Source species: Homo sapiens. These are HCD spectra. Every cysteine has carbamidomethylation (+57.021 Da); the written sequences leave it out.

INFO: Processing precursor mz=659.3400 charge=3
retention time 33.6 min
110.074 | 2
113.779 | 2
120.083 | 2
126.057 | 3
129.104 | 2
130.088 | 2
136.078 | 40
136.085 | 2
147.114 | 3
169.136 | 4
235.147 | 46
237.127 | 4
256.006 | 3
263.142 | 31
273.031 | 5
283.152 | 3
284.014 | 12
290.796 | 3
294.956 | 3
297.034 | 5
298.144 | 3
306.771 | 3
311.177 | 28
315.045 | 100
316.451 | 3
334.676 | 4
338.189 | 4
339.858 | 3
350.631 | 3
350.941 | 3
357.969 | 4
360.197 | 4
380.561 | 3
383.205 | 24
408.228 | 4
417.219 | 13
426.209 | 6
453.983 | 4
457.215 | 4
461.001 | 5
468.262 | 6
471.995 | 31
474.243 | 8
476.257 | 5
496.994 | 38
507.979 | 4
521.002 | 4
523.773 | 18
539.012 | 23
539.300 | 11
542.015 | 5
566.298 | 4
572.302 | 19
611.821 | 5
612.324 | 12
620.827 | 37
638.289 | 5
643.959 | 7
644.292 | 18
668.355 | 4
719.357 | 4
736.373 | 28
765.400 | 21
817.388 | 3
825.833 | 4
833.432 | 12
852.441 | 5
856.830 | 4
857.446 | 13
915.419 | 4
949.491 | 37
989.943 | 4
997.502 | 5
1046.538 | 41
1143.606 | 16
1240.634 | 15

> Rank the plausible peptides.
YVYPVNPPPPSPEAPSHK 99%

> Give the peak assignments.
110.074 [imm H]; 129.104 [y_1-H2O]; 130.088 [y_1-NH3]; 136.078 [imm Y]; 147.114 [y_1]; 235.147 [a_2]; 263.142 [b_2]; 298.144 [int(PEA)]; 311.177 [int(PVN)]; 334.676 [y_6²⁺]; 360.197 [int(VYP)]; 383.205 [y_7²⁺]; 408.228 [int(PVNP)]; 426.209 [b_3]; 468.262 [y_4]; 474.243 [int(YPVN)]; 476.257 [int(PPPPS)]; 523.773 [y_10²⁺]; 539.300 [y_5]; 572.302 [y_11²⁺]; 611.821 [y_12-H2O²⁺]; 620.827 [y_12²⁺]; 719.357 [b_6-NH3]; 736.373 [b_6]; 765.400 [y_7]; 833.432 [b_7]; 852.441 [y_8]; 857.446 [y_16²⁺]; 949.491 [y_9]; 1046.538 [y_10]; 1143.606 [y_11]; 1240.634 [y_12]